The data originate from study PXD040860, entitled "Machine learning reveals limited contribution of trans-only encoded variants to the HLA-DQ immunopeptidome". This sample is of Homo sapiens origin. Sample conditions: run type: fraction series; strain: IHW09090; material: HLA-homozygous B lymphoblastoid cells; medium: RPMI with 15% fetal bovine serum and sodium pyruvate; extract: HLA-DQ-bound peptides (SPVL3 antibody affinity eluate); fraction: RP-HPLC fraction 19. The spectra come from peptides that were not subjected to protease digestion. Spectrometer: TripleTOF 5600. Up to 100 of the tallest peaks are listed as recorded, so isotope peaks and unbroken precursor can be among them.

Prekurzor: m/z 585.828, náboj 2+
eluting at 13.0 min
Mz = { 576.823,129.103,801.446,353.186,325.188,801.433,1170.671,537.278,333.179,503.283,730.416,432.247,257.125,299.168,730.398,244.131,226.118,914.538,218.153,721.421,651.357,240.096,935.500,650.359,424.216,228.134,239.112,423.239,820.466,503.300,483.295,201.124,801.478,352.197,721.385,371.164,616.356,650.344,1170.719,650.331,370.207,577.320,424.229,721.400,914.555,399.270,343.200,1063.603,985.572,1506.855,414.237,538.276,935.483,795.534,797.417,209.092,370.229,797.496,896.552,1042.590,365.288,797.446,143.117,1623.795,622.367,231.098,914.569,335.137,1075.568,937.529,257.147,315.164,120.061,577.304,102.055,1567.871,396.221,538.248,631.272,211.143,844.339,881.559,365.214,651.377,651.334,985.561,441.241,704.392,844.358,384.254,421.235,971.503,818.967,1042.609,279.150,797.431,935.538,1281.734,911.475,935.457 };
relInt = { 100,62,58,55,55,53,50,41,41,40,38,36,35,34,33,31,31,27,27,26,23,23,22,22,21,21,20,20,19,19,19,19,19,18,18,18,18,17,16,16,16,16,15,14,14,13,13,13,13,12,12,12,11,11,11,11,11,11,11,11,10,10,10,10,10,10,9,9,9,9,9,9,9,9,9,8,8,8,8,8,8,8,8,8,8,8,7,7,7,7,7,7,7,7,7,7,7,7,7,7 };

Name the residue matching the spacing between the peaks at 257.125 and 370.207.
The interval measures 113.082 and matches leucine or isoleucine (L/I), residue mass 113.084.

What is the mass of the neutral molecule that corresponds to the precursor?
Evaluating 2 × (m/z − 1.00728) gives 1169.641 Da.

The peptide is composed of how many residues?
Residues: 12.

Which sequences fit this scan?
QGALANIAVDKA (confident, 99%)

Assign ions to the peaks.
218.153 y2, 333.179 y3, 432.247 y4, 503.283 y5, 616.356 y6, 730.416 y7, 801.446 y8, 914.538 y9, 985.572 y10, 1042.590 y11, 257.125 b3, 370.207 b4, 441.241 b5, 201.124 y2-NH3, 315.164 y3-H2O, 414.237 y4-H2O, 239.112 b3-H2O, 240.096 b3-NH3, 352.197 b4-H2O, 353.186 b4-NH3, 423.239 b5-H2O, 424.216 b5-NH3, 537.278 b6-H2O, 650.359 b7-H2O, 651.357 b7-NH3, 721.400 b8-H2O, 820.466 b9-H2O, 935.500 b10-H2O, 1063.603 b11-H2O, 576.823 parent-H2O(2+), 577.304 parent-NH3(2+), 228.134 int(NI), 244.131 int(DK), 343.200 int(VDK), 577.320 parent-H2O(2+) iso1

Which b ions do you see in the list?
b3, b4 and b5.

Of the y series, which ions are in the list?
y2, y3, y4, y5, y6, y7, y8, y9, y10 and y11.

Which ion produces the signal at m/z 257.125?
The peak at m/z 257.125 belongs to b3, i.e. the first 3 residues (QGA), charge 1+.